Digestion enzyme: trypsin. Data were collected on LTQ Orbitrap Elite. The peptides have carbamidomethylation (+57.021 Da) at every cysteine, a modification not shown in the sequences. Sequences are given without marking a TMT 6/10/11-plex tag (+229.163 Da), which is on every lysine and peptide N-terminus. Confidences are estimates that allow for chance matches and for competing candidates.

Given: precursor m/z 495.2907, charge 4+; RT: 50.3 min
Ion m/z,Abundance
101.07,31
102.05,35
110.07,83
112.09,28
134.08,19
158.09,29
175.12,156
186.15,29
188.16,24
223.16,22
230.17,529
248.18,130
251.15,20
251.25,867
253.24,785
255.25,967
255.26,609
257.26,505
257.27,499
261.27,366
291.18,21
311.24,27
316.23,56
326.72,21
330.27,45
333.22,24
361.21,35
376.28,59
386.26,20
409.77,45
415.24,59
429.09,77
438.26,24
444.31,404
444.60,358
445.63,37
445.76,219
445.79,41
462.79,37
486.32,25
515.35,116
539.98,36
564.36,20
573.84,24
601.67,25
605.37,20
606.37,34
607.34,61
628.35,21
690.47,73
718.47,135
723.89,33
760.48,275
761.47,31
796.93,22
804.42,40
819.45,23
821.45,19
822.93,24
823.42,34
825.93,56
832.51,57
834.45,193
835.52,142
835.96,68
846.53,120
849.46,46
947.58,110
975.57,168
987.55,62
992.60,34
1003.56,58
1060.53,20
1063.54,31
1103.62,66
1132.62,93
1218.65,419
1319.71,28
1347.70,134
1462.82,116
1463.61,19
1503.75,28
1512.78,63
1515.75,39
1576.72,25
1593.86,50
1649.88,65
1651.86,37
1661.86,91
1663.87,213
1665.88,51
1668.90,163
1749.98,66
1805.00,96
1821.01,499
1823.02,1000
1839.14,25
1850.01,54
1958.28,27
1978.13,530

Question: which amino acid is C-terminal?
Arginine, written R.

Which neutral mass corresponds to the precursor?
Applying (m/z − 1.00728) × 4 yields 1977.134 Da.

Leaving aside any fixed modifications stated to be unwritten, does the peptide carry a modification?
No, nothing to report.

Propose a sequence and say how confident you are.
MKQEQDEVKR
Conf.: secure, 99%

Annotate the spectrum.
y1 at 175.12; y3(2+) at 316.23; y4 at 760.48; y5(2+) at 438.26; y6 at 1003.56; y7 at 1132.62; y9(3+) at 539.98; b1 at 361.21; b2 at 718.47; b3 at 846.53; b4 at 975.57; b5 at 1103.62; b6 at 1218.65; b7 at 1347.70; b8(2+) at 723.89; y1-NH3 at 158.09; y2-NH3 at 515.35; a1 at 333.22; a2 at 690.47; a4 at 947.58; a7 at 1319.71; prec at 1978.13; Imm-Q at 101.07; Imm-E at 102.05; Imm-R-NH3 at 112.09; tag ion at 230.17

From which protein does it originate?
Calreticulin (A0A3Q2G0E5), residues 356 to 365.

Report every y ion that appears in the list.
y1, y3, y4, y5, y6, y7 and y9.

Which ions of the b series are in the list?
b1, b2, b3, b4, b5, b6, b7 and b8.